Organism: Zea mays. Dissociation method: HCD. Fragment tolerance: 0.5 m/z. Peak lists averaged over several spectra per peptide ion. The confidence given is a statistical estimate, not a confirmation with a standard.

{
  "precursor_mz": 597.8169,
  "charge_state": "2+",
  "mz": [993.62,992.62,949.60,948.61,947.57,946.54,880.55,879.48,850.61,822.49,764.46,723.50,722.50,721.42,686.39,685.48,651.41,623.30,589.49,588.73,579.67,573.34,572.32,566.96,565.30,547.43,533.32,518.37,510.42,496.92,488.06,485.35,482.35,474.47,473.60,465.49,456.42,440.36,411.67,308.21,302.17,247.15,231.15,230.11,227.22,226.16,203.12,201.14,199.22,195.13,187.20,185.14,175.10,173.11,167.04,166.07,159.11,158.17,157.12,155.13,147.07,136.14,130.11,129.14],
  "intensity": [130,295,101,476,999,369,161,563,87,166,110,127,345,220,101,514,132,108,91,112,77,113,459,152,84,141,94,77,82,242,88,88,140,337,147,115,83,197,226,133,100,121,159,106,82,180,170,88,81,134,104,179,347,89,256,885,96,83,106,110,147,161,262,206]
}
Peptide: TTLGHISFYR
Posterior probability: 99%
Calculated mass: 1193.6193 Da | Taxon: Zea mays
Assigned peaks: 136.14 -> Imm-Y; 157.12 -> y1-H2O; 175.10 -> a2 or y1; 185.14 -> b2-H2O; 203.12 -> b2; 440.36 -> y7++; 482.35 -> a5; 485.35 -> y3; 496.92 -> y8++; 510.42 -> b5; 547.43 -> y9++; 572.32 -> y4; 573.34 -> y4 isotope; 588.73 -> precursor-H2O++; 623.30 -> b6; 685.48 -> y5; 686.39 -> y5 isotope; 822.49 -> y6; 879.48 -> y7; 880.55 -> y7 isotope; 992.62 -> y8; 993.62 -> y8 isotope